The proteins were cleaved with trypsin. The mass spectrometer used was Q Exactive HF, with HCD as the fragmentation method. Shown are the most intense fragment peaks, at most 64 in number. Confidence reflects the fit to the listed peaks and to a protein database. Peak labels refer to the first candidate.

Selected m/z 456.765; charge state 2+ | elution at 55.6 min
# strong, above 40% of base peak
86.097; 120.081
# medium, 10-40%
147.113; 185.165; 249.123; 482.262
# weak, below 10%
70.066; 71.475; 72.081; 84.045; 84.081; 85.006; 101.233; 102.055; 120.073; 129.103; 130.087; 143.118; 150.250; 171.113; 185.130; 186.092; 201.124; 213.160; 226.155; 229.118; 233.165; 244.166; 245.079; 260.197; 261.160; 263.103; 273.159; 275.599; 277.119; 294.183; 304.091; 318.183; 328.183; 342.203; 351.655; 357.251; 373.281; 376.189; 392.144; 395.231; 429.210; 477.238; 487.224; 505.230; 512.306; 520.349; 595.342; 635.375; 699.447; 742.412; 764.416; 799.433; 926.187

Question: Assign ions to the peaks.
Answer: 84.081 = imm K-NH3, 86.097 = imm L/I, 120.081 = imm F, 129.103 = y1-H2O+, 130.087 = y1-NH3+, 143.118 = a2+, 147.113 = y1+, 171.113 = b2+, 201.124 = int LS, 233.165 = int FL-CO, 249.123 = int TF, 261.160 = int FL, 294.183 = y2+, 318.183 = b3+, 395.231 = y3+, 482.262 = y4+, 595.342 = y5+, 742.412 = y6+, 799.433 = y7+

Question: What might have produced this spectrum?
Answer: {"LGFLSTFK": "almost certain"}